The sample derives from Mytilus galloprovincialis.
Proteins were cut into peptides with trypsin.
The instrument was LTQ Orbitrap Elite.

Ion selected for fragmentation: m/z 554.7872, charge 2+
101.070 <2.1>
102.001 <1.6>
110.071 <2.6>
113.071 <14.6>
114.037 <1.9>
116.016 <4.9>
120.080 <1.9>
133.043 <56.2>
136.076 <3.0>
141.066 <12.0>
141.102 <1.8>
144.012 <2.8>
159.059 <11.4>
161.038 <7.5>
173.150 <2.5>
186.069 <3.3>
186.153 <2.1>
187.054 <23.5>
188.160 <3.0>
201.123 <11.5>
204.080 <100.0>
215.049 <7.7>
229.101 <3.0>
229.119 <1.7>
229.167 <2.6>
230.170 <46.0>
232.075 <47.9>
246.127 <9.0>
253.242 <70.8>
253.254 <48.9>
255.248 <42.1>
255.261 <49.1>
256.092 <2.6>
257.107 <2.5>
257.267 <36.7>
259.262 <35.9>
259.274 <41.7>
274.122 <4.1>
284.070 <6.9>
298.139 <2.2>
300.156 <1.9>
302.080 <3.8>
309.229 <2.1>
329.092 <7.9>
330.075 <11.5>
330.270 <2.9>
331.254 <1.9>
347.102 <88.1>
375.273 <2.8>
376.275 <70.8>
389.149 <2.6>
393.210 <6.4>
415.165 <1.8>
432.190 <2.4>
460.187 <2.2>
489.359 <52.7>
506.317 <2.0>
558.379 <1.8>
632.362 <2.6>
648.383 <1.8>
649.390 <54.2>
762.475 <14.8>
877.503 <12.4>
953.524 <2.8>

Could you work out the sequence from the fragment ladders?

Precursor neutral mass is 1107.560 Da (m/z 554.7872, charge state 2+).

Reading the y ions from the C-terminus, with water plus a proton (19.018) as the start:
y1 376.275: +357.257 = K(+229.16)
y2 489.359: +113.084 = L/I
y3 649.390: +160.031 = C(+57.02)
y4 762.475: +113.085 = L/I
y5 877.503: +115.028 = D
Between the last y ion and the whole peptide (MH+): 231.06 = possibly A + C(+57.02) (order not shown)

From a start of one proton (1.007), the b ions read from the N-terminal end:
b2 232.075: +231.068 = possibly A + C(+57.02) (order not shown)
b3 347.102: +115.027 = D
b4 460.187: +113.085 = L/I
Remaining mass between the last b ion and MH+ - H2O: 630.37 = a gap, left open

Partial sequence: [231.068 Da]DLC[Carbamidomethyl]LK[TMT6plex]. I and L are not distinguished.

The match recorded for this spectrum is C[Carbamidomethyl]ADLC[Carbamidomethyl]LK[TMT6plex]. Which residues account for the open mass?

231.068: C[Carbamidomethyl]A, 231.068 by calculation
Its calculated mass is 1107.562 Da, and the precursor gives 1107.560.

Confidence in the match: high
Fragment matches: 133.043 [a1]; 201.123 [int. DL-CO]; 204.080 [a2]; 229.119 [int. DL]; 230.170 [tag ion]; 232.075 [b2]; 246.127 [int. LC[Carbamidomethyl]-CO]; 274.122 [int. LC[Carbamidomethyl]]; 300.156 [int. ADL]; 329.092 [b3-H2O]; 347.102 [b3]; 376.275 [y1]; 389.149 [int. DLC[Carbamidomethyl]]; 432.190 [a4]; 460.187 [b4]; 489.359 [y2]; 632.362 [y3-NH3]; 649.390 [y3]; 762.475 [y4]; 877.503 [y5]